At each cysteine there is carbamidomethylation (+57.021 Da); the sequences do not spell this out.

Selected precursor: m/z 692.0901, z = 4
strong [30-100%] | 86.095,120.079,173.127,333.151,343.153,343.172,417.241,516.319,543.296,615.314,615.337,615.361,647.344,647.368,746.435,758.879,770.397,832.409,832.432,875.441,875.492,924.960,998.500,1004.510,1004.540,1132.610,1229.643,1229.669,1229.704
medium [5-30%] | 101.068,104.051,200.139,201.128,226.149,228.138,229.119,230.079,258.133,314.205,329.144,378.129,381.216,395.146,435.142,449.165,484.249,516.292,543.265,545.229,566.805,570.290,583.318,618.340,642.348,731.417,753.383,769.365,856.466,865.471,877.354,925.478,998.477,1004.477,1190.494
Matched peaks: 86.095 imm(L/I); 104.051 imm(M); 120.079 imm(F); 173.127 a2; 229.119 internal EV; 230.079 internal ND; 314.205 b3; 329.144 internal NDV; 417.241 y3; 516.319 y4; 566.805 y9++; 615.337 y10++; 642.348 b6; 647.344 y5; 746.435 y6; 753.383 b7-NH3; 758.879 y13++; 770.397 b7; 832.409 y14++; 924.960 y16++; 998.477 y17++; 1004.510 y8; 1132.610 y9; 1229.643 y10
Proposed sequence: SLLNDVQFGQFGDDPKEEVMVLER (confidence 0.99)
Mods: none
Formula: C121H189N31O41S
Theoretical neutral mass: 2764.3378 Da
Precursor error: -2.3 ppm
Backbone bonds with an ion: 13 of 23
Protein: Cyclin-K (CCNK, O75909)
Protein positions: 122-145
Neutral mass: 2764.331 Da
Order taken from the database: S1-L3, N4-V6, G9-Q10, G12-D14, L22-R24

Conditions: Material from Homo sapiens was analysed. Sample conditions: material: induced pluripotent stem cells; strain: 32R1-P32. The protein sample was treated with trypsin for digestion. The mass spectrometer was TripleTOF 5600.